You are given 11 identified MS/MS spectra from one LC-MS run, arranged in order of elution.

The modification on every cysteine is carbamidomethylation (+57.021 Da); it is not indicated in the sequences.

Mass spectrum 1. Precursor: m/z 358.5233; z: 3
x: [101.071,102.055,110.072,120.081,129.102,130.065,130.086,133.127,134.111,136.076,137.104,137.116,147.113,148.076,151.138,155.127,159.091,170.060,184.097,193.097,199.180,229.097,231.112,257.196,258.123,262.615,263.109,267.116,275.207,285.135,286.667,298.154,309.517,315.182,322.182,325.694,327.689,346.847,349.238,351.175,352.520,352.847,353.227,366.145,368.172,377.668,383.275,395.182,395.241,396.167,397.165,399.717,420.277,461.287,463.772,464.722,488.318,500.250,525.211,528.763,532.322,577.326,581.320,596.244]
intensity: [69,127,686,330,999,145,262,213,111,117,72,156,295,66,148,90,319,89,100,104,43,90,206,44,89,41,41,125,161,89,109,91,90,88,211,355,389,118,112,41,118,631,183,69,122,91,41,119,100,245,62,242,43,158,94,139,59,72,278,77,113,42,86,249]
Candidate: QFHEAWKK
Confidence in the match: 99%
Intensity explained: 57%
Species: Homo sapiens
Measured neutral mass: 1072.548 Da
Ions assigned:
147.113,y1
275.207,y2
461.287,y3
532.322,y4
399.717,y6^2
129.102,y1-H2O
130.086,y1-NH3
257.196,y2-H2O
322.182,y5-H2O^2
258.123,b2-H2O
395.182,b3-H2O
396.167,b3-NH3
525.211,b4-NH3
262.615,b4-H2O^2
263.109,b4-NH3^2
596.244,b5-NH3
101.071,a1
352.520,parent-H2O^3
352.847,parent-NH3^3
285.135,internal FH
315.182,internal WK
102.055,imm E
110.072,imm H
120.081,imm F
159.091,imm W

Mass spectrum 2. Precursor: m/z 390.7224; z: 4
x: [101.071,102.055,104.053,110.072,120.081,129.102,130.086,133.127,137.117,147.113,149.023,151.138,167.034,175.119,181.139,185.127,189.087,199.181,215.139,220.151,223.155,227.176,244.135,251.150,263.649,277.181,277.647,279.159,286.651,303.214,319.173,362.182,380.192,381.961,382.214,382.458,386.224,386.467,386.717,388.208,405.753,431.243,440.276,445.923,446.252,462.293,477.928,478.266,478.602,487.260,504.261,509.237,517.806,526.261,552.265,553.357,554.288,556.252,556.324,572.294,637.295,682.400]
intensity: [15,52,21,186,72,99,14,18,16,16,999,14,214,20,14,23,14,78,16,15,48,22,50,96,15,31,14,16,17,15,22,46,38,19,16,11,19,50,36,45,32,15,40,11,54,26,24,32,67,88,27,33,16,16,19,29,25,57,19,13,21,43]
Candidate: HLEEQLKEIHRK
Confidence in the match: 99%
Intensity explained: 32%
Species: Homo sapiens
Measured neutral mass: 1558.860 Da
Ions assigned:
147.113,y1
303.214,y2
440.276,y3
553.357,y4
277.181,y4^2
185.127,y4^3
682.400,y5
405.753,y6^2
462.293,y7^2
251.150,b2
380.192,b3
509.237,b4
637.295,b5
504.261,b8^2
129.102,y1-H2O
130.086,y1-NH3
517.806,y8-NH3^2
362.182,b3-H2O
223.155,a2
386.224,parent-H2O^4
386.467,parent-NH3^4
101.071,imm Q
102.055,imm E
110.072,imm H
386.717,parent-NH3^4 iso1
Likely co-fragmented peptide: IHHPSLPASGR/3 at m/z 391.22, with y1 175.119, y3 319.173, b3 388.208, y5 487.260, b5 572.294

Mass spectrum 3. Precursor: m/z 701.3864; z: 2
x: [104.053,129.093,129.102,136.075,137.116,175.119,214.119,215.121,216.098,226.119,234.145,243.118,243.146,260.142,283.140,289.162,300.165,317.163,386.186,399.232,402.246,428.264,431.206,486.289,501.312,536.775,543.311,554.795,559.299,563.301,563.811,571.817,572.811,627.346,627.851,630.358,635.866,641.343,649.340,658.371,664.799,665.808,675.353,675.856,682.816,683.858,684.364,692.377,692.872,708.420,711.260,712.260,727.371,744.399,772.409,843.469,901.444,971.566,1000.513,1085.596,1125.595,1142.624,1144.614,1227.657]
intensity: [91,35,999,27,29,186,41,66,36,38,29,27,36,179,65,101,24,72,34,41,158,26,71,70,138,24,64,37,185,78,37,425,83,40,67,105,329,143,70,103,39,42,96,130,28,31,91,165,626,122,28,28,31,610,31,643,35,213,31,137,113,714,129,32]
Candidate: MKGNKVNEVLNR
Confidence in the match: 99%
Intensity explained: 71%
Species: Homo sapiens
Measured neutral mass: 1400.758 Da
Ions assigned:
175.119,y1
289.162,y2
402.246,y3
501.312,y4
630.358,y5
744.399,y6
843.469,y7
971.566,y8
486.289,y8^2
1085.596,y9
543.311,y9^2
1142.624,y10
571.817,y10^2
635.866,y11^2
260.142,b2
317.163,b3
431.206,b4
559.299,b5
658.371,b6
772.409,b7
901.444,b8
1000.513,b9
1227.657,b11
727.371,y6-NH3
1125.595,y10-NH3
563.301,y10-NH3^2
627.346,y11-NH3^2
243.118,b2-NH3
641.343,b6-NH3
692.377,parent-H2O^2
692.872,parent-NH3^2
214.119,internal VN
243.146,internal NK
300.165,internal KGN
399.232,internal GNKV
428.264,internal KGNK
104.053,imm M

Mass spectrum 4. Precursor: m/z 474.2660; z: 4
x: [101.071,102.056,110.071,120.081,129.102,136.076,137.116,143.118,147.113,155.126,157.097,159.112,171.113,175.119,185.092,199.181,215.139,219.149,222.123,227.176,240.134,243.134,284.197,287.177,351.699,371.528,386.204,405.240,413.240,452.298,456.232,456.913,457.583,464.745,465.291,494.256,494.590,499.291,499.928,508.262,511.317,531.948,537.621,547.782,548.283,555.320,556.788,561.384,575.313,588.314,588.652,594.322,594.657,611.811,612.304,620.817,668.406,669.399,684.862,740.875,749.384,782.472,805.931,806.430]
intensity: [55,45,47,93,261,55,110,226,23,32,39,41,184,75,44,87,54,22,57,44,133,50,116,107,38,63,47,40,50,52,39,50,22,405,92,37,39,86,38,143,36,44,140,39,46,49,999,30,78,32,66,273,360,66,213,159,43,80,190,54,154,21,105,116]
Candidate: LGILEKQPSPEEIRER
Confidence in the match: 99%
Intensity explained: 78%
Species: Homo sapiens
Measured neutral mass: 1893.035 Da
Ions assigned:
175.119,y1
287.177,y4^2
351.699,y5^2
464.745,y7^2
508.262,y8^2
556.788,y9^2
371.528,y9^3
620.817,y10^2
684.862,y11^2
456.913,y11^3
749.384,y12^2
499.928,y12^3
805.931,y13^2
537.621,y13^3
575.313,y14^3
594.322,y15^3
171.113,b2
284.197,b3
782.472,b7
222.123,y3-NH3^2
456.232,y7-NH3^2
547.782,y9-H2O^2
611.811,y10-H2O^2
612.304,y10-NH3^2
740.875,y12-NH3^2
588.314,b11-NH3^2
143.118,a2
157.097,internal PS-CO
185.092,internal PS
199.181,internal IL-CO
215.139,internal LE-CO
227.176,internal IL
243.134,internal LE
386.204,internal EKQ
413.240,internal GILE
499.291,internal LEKQ
101.071,imm Q
102.056,imm E
548.283,y9-H2O^2 iso1
594.657,y15^3 iso1
806.430,y13^2 iso1

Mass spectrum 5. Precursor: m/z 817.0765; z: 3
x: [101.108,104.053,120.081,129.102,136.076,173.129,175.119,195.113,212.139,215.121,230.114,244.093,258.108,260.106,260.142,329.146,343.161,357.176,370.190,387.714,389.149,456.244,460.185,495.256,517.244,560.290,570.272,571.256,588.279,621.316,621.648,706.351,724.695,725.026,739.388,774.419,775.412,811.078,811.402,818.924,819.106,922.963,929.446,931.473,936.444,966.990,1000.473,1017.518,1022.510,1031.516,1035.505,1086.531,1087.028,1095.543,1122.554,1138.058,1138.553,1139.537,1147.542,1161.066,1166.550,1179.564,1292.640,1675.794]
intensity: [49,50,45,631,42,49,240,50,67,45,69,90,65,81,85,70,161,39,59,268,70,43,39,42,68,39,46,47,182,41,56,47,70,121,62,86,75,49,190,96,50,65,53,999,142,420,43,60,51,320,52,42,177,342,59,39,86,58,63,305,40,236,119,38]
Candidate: KMQEAPESATVIFAGDTNLRDR
Confidence in the match: 90%
Intensity explained: 68%
Species: Homo sapiens
Measured neutral mass: 2448.208 Da
Ions assigned:
175.119,y1
774.419,y6
387.714,y6^2
1017.518,y9
739.388,y13^2
931.473,y17^2
966.990,y18^2
1031.516,y19^2
1095.543,y20^2
1161.066,y21^2
260.142,b2
517.244,b4
588.279,b5
1675.794,b16
1138.058,b21^2
929.446,y8-NH3
1000.473,y9-NH3
1147.542,y10-NH3
922.963,y17-NH3^2
1022.510,y19-H2O^2
1086.531,y20-H2O^2
1087.028,y20-NH3^2
370.190,b3-H2O
570.272,b5-H2O
571.256,b5-NH3
101.108,a1
560.290,a5
811.078,parent-H2O^3
811.402,parent-NH3^3
230.114,internal QE-CO
244.093,internal AGD
258.108,internal QE
260.106,internal MQ
329.146,internal QEA
389.149,internal MQE
460.185,internal MQEA
104.053,imm M
120.081,imm F
1138.553,b21^2 iso1

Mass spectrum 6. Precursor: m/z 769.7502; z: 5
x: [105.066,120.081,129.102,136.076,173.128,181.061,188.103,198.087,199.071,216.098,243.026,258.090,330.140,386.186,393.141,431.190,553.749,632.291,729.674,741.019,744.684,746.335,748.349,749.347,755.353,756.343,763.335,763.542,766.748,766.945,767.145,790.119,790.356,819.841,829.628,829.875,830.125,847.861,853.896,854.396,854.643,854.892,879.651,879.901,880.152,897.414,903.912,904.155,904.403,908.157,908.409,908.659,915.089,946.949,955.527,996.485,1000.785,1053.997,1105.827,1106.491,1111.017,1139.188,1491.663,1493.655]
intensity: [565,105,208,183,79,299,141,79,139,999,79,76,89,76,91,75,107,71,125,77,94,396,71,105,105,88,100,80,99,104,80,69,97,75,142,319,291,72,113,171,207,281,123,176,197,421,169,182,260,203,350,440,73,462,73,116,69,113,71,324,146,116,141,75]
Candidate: SQNTVCRPCGPGFYNDVVSSKPCKPCTWCNLR
Confidence in the match: 90%
Intensity explained: 45%
Species: Homo sapiens
Measured neutral mass: 3843.715 Da
Ions assigned:
748.349,y5
1106.491,y8
553.749,y8^2
1491.663,y11
746.335,y11^2
853.896,y13^2
897.414,y14^2
946.949,y15^2
996.485,y16^2
1053.997,y17^2
1111.017,y18^2
741.019,y18^3
1105.827,y27^3
216.098,b2
330.140,b3
431.190,b4
198.087,b2-H2O
199.071,b2-NH3
188.103,a2
386.186,internal KPC
393.141,internal YND
120.081,imm F
136.076,imm Y
854.396,y13^2 iso1
854.892,y13^2 iso2

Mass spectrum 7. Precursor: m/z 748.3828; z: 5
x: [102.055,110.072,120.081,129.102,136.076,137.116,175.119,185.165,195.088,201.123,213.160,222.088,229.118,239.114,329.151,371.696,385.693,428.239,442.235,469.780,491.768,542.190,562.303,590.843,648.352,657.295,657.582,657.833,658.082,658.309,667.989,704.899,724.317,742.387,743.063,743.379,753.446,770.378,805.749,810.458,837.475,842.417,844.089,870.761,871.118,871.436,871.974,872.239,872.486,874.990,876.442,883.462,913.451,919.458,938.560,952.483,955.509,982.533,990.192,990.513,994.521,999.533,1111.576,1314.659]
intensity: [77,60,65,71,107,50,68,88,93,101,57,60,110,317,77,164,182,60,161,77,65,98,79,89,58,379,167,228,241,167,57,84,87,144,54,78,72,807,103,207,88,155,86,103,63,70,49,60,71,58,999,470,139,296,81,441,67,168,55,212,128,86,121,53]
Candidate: ERQENILVEPDTDEQRDYVIDLEKGSQHLIR
Confidence in the match: 90%
Intensity explained: 61%
Species: Homo sapiens
Measured neutral mass: 3736.878 Da
Ions assigned:
175.119,y1
810.458,y7
938.560,y8
469.780,y8^2
590.843,y10^2
648.352,y11^2
704.899,y12^2
805.749,y20^3
844.089,y21^3
876.442,y22^3
919.458,y23^3
952.483,y24^3
657.295,b5
329.151,b5^2
770.378,b6
385.693,b6^2
883.462,b7
442.235,b7^2
982.533,b8
491.768,b8^2
1111.576,b9
102.055,a1
742.387,a6
185.165,internal LV-CO
201.123,internal VE-CO
213.160,internal LV
229.118,internal VE
110.072,imm H
136.076,imm Y

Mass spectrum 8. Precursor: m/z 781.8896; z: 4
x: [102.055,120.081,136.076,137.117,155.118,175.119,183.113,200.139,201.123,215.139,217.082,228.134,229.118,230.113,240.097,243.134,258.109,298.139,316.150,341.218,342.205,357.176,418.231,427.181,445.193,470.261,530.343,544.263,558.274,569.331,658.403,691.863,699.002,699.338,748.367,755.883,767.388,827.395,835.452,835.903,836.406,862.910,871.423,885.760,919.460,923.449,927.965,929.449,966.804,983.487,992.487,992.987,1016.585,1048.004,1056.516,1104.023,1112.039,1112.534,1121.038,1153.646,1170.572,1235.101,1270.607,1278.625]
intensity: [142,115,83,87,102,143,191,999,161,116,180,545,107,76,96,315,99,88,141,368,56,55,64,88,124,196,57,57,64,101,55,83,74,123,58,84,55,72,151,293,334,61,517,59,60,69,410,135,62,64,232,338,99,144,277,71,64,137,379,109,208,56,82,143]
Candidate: NLLEVSEVEQELACQNDHSSALQNIKR
Confidence in the match: 99%
Intensity explained: 84%
Species: Homo sapiens
Measured neutral mass: 3123.529 Da
Ions assigned:
175.119,y1
530.343,y4
658.403,y5
1016.585,y9
1153.646,y10
691.863,y12^2
755.883,y13^2
835.903,y14^2
871.423,y15^2
927.965,y16^2
992.487,y17^2
1056.516,y18^2
1121.038,y19^2
1170.572,y20^2
1235.101,y21^2
1278.625,y22^2
885.760,y23^3
228.134,b2
341.218,b3
470.261,b4
569.331,b5
1270.607,b11
827.395,y14-NH3^2
862.910,y15-NH3^2
919.460,y16-NH3^2
983.487,y17-H2O^2
1048.004,y18-NH3^2
1112.039,y19-H2O^2
1112.534,y19-NH3^2
767.388,b7-H2O
200.139,a2
201.123,internal EV-CO
215.139,internal LE-CO
217.082,internal SE
229.118,internal EV
230.113,internal EQ-CO
240.097,internal EQ-H2O
243.134,internal LE
258.109,internal EQ
298.139,internal EVS-H2O
316.150,internal EVS
342.205,internal LEV
357.176,internal VEQ
445.193,internal EVSE
102.055,imm E
836.406,y14^2 iso1
992.987,y17^2 iso1

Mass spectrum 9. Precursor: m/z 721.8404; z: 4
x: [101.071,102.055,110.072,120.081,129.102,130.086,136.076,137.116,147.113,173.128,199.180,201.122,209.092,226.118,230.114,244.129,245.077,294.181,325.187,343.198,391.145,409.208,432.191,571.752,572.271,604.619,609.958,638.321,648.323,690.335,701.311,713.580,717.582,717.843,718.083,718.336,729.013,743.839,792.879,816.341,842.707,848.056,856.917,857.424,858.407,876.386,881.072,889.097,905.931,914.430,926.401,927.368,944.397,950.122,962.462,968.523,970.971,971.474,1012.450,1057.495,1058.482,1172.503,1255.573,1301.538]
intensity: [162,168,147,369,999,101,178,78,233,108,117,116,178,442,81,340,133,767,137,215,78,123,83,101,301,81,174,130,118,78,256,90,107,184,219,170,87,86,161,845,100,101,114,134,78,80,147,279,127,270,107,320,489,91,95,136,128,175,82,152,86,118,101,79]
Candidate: DKVMCIEHEIKSLEDLQDEYDFK
Confidence in the match: 99%
Intensity explained: 78%
Species: Homo sapiens
Measured neutral mass: 2883.332 Da
Ions assigned:
147.113,y1
294.181,y2
409.208,y3
572.271,y4
701.311,y5
816.341,y6
944.397,y7
1057.495,y8
1172.503,y9
1301.538,y10
848.056,y20^3
881.072,y21^3
244.129,b2
343.198,b3
876.386,b7
571.752,b9^2
1255.573,b10
856.917,b14^2
914.430,b15^2
609.958,b15^3
970.971,b16^2
690.335,b17^3
129.102,y1-H2O
130.086,y1-NH3
926.401,y7-H2O
927.368,y7-NH3
226.118,b2-H2O
325.187,b3-H2O
905.931,b15-NH3^2
962.462,b16-NH3^2
717.582,parent-NH3^4
173.128,internal SL-CO
201.122,internal SL
245.077,internal ED
391.145,internal VMC
101.071,imm Q
102.055,imm E
110.072,imm H
120.081,imm F
136.076,imm Y
857.424,b14^2 iso1
971.474,b16^2 iso1

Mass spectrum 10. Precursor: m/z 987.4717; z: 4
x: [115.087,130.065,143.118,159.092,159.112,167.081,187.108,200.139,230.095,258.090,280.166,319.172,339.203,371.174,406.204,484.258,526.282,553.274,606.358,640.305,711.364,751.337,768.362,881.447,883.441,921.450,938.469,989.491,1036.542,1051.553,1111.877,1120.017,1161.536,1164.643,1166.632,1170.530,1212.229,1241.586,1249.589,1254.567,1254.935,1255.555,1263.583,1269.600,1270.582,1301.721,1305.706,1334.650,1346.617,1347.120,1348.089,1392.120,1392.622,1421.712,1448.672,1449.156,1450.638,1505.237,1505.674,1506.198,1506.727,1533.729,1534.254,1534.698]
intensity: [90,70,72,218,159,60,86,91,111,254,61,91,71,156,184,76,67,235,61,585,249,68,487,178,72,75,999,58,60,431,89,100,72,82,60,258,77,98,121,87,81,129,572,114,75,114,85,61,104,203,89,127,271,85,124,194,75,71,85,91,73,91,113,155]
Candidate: SVQDGEPWRDVPNNPERFDTWPCILGLQSFSSGR
Confidence in the match: 90%
Intensity explained: 70%
Species: Homo sapiens
Measured neutral mass: 3945.858 Da
Ions assigned:
319.172,y3
406.204,y4
553.274,y5
640.305,y6
768.362,y7
881.447,y8
938.469,y9
1051.553,y10
526.282,y10^2
1164.643,y11
1421.712,y13
711.364,y13^2
187.108,b2
1170.530,b10
1269.600,b11
1120.017,b19^2
1263.583,b21^2
1392.120,b23^2
1448.672,b24^2
1533.729,b26^2
751.337,y7-NH3
921.450,y9-NH3
1161.536,b20-H2O^2
1254.567,b21-H2O^2
159.112,a2
1241.586,a11
230.095,internal PC-CO
258.090,internal PC
371.174,internal PCI
484.258,internal PCIL
159.092,imm W
1392.622,b23^2 iso1

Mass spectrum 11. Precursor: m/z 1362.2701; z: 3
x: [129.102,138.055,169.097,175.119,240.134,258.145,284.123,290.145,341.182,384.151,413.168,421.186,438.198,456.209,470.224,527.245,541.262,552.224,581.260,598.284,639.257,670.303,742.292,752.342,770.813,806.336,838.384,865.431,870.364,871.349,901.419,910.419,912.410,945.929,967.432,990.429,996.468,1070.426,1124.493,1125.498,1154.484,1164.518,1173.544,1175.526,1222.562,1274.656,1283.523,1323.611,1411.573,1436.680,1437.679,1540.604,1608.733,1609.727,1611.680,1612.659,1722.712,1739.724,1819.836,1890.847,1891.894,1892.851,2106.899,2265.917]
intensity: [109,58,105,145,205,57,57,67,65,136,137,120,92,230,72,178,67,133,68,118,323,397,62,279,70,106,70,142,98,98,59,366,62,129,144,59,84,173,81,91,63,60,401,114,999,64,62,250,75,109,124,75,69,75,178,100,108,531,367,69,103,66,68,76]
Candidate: KEPDAEPAEGEEEEAQPAATDAPNGDLTPEMILSMMDR
Confidence in the match: 99%
Intensity explained: 84%
Species: Homo sapiens
Measured neutral mass: 4083.788 Da
Ions assigned:
175.119,y1
290.145,y2
421.186,y3
552.224,y4
639.257,y5
752.342,y6
865.431,y7
996.468,y8
1125.498,y9
1222.562,y10
1323.611,y11
1436.680,y12
1608.733,y14
1819.836,y16
910.419,y16^2
1890.847,y17
945.929,y17^2
1173.544,y22^2
258.145,b2
470.224,b4
541.262,b5
670.303,b6
838.384,b8
967.432,b9
1411.573,b13
1540.604,b14
770.813,b14^2
1611.680,b15
806.336,b15^2
1739.724,b16
870.364,b16^2
901.419,y16-H2O^2
1164.518,y22-H2O^2
240.134,b2-H2O
169.097,b3-H2O^2
1722.712,b16-NH3
1124.493,b22-H2O^2
284.123,internal PDA
341.182,internal PAAT
384.151,internal PNGD
413.168,internal EPDA
456.209,internal PAATD
527.245,internal PAATDA
598.284,internal PNGDLT
1437.679,y12 iso1
1609.727,y14 iso1

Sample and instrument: Sample source (organism): Homo sapiens. The proteins were cleaved with trypsin. Precursor fragmentation: HCD.